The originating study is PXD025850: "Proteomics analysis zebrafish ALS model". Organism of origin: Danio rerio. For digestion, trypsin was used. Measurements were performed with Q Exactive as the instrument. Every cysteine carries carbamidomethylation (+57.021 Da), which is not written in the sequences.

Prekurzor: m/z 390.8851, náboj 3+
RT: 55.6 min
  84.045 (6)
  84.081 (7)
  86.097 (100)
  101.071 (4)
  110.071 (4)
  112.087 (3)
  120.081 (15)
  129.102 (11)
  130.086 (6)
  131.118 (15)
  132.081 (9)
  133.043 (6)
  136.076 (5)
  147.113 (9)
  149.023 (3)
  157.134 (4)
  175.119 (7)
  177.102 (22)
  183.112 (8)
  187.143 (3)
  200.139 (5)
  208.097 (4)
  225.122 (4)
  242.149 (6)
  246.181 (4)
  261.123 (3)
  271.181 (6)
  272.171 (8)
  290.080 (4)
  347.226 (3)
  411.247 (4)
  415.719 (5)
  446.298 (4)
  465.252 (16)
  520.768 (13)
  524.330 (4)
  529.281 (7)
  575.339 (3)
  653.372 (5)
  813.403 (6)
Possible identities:
- LQVCEIRPR | near certain, 99%
Modified residues: only the fixed ones | Molecular formula: C49H87N17O14S | Mass error: -0.4 ppm | Observed mass: 1169.633 Da | Stretches of unproven order: C4-E5, I6-R7
Marked peaks:
immonium E-18 84.05
immonium L/I 86.10
immonium Q 101.07
immonium R-17 112.09
immonium C(cam) 133.04
y(1) 175.12
b(2)-17 225.12
b(2) 242.15
y(4)^2 271.18
y(2) 272.17
internal CE 290.08
y(3)-17 411.25
y(6)^2 415.72
y(7)^2 465.25
y(8)-17^2 520.77
y(4)-17 524.33
y(8)^2 529.28
y(5)-17 653.37
y(6)-17 813.40